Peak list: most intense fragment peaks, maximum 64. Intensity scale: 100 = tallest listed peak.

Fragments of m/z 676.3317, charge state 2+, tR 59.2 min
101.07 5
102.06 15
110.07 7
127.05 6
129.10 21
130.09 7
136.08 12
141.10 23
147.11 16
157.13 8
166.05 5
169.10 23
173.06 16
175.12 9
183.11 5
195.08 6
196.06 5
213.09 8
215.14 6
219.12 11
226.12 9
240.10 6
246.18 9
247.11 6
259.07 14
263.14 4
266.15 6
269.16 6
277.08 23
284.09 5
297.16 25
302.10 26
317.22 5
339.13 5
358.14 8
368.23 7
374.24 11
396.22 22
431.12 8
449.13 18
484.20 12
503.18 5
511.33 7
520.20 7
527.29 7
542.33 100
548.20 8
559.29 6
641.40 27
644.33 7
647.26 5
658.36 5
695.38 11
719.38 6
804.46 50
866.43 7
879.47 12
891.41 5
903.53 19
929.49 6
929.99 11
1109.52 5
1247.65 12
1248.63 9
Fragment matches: 102.06 imm E, 129.10 y1-18, 130.09 y1-17, 136.08 imm Y, 141.10 int(PA-28), 147.11 y1, 169.10 int(PA), 173.06 b2, 219.12 int(M(ox)V-28), 226.12 int(PAG), 246.18 y2, 247.11 int(M(ox)V), 259.07 int(EM(ox)-18), 263.14 int(VY), 277.08 int(EM(ox)), 284.09 b3-18, 297.16 int(PAGA), 302.10 b3, 317.22 y3, 374.24 y4, 396.22 int(PAGAV), 431.12 b4-18, 449.13 b4, 484.20 b5-64, 520.20 a5, 542.33 y6, 548.20 b5, 641.40 y7, 644.33 prec-64(2+), 647.26 b6-64, 804.46 y8, 903.53 y9
Matches:
1) GDEM(ox)VYVPAGAVK (firm, 99%)
Formula: C59H94N14O20S | Precursor error: -0.1 ppm | Bonds covered: 10 of 12 | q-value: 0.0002

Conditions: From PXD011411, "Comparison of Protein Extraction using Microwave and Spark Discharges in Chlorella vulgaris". Biological source: Chlorella vulgaris. The enzyme used for digestion was trypsin. MS/MS on Q Exactive, fragmentation by HCD.